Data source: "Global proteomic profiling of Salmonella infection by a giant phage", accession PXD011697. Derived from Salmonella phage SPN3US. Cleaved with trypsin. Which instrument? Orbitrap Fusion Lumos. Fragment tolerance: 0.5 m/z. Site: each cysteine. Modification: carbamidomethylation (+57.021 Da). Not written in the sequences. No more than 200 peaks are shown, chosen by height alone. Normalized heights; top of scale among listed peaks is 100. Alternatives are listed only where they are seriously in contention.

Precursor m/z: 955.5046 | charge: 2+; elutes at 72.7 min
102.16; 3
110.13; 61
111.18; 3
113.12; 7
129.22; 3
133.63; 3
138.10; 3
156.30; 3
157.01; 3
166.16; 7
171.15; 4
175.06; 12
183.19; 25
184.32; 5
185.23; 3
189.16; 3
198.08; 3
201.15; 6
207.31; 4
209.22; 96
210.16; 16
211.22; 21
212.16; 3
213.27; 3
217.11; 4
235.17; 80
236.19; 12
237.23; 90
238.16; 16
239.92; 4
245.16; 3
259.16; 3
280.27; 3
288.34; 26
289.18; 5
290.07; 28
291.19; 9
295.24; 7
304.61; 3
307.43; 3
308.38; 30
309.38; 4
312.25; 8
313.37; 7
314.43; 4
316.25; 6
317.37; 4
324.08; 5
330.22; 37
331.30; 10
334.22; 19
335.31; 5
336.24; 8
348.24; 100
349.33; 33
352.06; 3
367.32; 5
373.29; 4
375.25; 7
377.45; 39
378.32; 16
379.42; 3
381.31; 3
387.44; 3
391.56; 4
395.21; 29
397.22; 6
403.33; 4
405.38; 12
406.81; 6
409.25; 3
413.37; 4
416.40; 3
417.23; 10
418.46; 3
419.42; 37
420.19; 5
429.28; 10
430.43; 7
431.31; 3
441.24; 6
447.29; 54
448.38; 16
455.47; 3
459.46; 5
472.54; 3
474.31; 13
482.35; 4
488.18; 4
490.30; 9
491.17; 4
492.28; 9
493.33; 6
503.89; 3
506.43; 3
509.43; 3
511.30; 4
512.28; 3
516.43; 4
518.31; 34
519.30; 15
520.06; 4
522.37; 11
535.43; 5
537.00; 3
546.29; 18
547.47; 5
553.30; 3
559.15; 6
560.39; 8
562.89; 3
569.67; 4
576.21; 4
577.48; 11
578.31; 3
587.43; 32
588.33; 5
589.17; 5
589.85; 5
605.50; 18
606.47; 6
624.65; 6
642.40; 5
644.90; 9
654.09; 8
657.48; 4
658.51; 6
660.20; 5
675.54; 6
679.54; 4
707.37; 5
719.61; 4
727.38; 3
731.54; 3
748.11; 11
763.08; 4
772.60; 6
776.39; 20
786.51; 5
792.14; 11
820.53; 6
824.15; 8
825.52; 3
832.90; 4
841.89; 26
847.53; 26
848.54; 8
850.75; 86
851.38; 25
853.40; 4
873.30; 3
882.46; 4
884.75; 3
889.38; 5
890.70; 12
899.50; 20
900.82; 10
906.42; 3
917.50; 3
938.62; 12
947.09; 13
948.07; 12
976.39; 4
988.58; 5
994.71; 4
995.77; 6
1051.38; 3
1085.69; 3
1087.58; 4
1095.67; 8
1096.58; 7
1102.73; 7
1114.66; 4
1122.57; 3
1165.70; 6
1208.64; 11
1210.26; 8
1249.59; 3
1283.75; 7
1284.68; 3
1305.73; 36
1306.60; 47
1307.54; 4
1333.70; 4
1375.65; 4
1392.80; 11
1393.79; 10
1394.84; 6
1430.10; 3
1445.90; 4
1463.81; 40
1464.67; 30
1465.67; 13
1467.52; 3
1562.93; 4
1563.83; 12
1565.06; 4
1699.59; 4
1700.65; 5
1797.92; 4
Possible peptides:
* LPHVASPLTFATEEEIR [99%]
Modified residues: none
Molecular formula: C86H136N22O27
Calculated mass: 1908.9945 Da
Precursor error: +0.1 ppm
Intensity explained: 38%
Precursor neutral mass: 1908.995 Da
Assignments: 348.24 = b3, 850.75 = y15 2+, 110.13 = immonium H, 447.29 = b4, 1463.81 = y13, 330.22 = b3-H2O, 419.42 = a4, 1305.73 = y11, 518.31 = b5, 587.43 = b6-H2O, 1464.67 = y13 iso1, 288.34 = y2, 847.53 = y7, 183.19 = a2, 211.22 = b2, 776.39 = y6, 546.29 = y4, 605.50 = b6, 448.38 = b4 iso1, 519.30 = b5 iso1, 175.06 = y1, 1392.80 = y12, 1208.64 = y10, 577.48 = a6, 429.28 = b4-H2O, 1393.79 = y12 iso1, 417.23 = y3, 490.30 = a5, 848.54 = y7 iso1, 1095.67 = y9, 606.47 = b6 iso1, 675.54 = y5, 588.33 = b6-H2O iso1, 547.47 = y4 iso1, 1562.93 = y14